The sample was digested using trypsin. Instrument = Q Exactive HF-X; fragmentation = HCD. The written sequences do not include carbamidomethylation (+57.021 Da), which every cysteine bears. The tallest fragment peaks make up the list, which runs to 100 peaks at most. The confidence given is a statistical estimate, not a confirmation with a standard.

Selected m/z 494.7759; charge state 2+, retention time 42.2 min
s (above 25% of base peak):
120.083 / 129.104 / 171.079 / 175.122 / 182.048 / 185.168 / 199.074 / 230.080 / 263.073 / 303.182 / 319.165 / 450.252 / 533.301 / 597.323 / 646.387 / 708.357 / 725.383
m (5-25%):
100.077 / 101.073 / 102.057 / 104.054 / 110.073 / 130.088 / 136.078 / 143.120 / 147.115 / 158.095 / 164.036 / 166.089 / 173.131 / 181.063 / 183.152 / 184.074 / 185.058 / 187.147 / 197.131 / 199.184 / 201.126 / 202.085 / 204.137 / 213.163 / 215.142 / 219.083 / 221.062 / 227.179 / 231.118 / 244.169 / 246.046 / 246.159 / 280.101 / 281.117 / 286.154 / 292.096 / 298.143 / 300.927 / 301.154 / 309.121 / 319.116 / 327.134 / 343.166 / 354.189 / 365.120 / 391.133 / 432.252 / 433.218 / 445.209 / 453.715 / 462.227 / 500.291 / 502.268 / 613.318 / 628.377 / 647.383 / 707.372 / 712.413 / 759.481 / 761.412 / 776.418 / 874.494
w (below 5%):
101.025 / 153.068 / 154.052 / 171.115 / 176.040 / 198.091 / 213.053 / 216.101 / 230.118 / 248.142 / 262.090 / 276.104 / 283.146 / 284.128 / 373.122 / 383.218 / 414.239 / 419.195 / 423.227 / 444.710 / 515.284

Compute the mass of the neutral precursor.
M = (m/z − 1.00728) × 2 = 987.537 Da.

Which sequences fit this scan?
NDILTIN[+0.9840]GK - very high, 99%

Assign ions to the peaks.
147.115 is y1; 204.137 is y2; 319.165 is y3; 432.252 is y4; 533.301 is y5; 646.387 is y6; 874.494 is y8; 230.080 is b2; 343.166 is b3; 129.104 is y1-H2O; 130.088 is y1-NH3; 301.154 is y3-H2O; 414.239 is y4-H2O; 628.377 is y6-H2O; 213.053 is b2-NH3; 202.085 is a2

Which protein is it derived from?
Signal peptidase I (lepB, A0A2R8A1E7, Carnobacterium divergens), residues 106 to 114.

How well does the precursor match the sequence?
The error is +13.7 ppm relative to the theoretical m/z of 494.7691.